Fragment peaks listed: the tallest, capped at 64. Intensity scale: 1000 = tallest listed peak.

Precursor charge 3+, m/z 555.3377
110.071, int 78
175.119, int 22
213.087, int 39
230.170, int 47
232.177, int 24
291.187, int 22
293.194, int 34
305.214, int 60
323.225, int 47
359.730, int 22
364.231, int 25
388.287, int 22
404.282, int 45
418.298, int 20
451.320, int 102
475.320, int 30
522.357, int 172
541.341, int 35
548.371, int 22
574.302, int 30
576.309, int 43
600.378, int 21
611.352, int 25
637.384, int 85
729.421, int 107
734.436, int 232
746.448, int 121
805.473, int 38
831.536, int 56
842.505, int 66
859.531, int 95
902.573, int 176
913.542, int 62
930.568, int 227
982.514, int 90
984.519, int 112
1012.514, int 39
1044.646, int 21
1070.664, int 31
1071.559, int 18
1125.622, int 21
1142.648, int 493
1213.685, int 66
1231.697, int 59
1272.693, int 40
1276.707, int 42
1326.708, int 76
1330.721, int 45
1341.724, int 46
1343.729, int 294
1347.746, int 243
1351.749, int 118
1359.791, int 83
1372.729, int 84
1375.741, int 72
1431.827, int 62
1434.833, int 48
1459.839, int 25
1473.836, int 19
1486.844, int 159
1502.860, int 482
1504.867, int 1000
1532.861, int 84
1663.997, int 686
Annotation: 305.214 -> cleaved tag, 404.282 -> b1+, 451.320 -> y1+, 522.357 -> y2+, 600.378 -> b3-NH3+, 637.384 -> y3+, 729.421 -> b4-NH3+, 734.436 -> y4+, 746.448 -> b4+, 805.473 -> y5+, 831.536 -> a5+, 842.505 -> b5-NH3+, 859.531 -> b5+, 902.573 -> a6+, 913.542 -> b6-NH3+, 930.568 -> b6+, 1125.622 -> b8-NH3+, 1142.648 -> b8+, 1213.685 -> b9+, 1663.997 -> p+
Sequence: [TMTpro]-VRGELAPDAK[TMTpro]
Confidence in the match: 0.99
Competing matches: nothing close
Chemical formula: C61[13C]14H128N16[15N]4O21
Mass error: -0.1 ppm
Species: Rattus norvegicus
Observed mass: 1662.991 Da

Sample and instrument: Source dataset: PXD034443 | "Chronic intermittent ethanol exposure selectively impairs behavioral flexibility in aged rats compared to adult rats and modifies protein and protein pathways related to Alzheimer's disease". The biological material was derived from Rattus norvegicus. Recorded for this sample: material: hippocampus; time: aged (70 weeks old at start); tmt mix: ethanol gavage and water gavage rats; fraction: 2. enzyme=trypsin. Measured on Q Exactive HF.